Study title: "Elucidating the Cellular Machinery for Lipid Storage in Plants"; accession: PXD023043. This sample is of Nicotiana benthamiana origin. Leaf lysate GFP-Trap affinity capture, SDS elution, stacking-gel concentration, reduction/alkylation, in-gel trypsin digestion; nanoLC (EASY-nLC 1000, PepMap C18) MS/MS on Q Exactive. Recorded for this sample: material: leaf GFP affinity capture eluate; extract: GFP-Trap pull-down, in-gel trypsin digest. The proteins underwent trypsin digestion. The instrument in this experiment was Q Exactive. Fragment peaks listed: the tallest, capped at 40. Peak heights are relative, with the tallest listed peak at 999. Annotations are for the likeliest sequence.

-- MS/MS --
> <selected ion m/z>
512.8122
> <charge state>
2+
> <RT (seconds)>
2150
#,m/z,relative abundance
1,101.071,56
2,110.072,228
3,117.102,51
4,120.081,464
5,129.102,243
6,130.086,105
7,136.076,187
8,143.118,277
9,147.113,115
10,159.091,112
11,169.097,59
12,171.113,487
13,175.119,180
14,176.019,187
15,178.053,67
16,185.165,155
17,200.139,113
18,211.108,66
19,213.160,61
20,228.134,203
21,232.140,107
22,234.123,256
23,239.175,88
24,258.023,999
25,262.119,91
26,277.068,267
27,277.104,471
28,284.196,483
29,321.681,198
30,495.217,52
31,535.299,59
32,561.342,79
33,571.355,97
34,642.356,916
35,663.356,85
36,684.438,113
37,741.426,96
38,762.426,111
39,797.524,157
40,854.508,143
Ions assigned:
175.12,y1
232.14,y2
642.36,y6
321.68,y6++
741.43,y7
854.51,y8
171.11,b2
284.20,b3
143.12,a2
Plausible peptides:
#1 AVLVPALEGR (confidence 99%)
Mods: none
Molecular formula: C46H81N13O13
Theoretical neutral mass: 1023.6077 Da
Precursor mass error: +2.1 ppm
Matched intensity: 35%
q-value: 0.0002
From protein: RNA helicase (LOC107821343, A0A1S4CPU2)
Location: 129-138
Precursor neutral mass: 1023.610 Da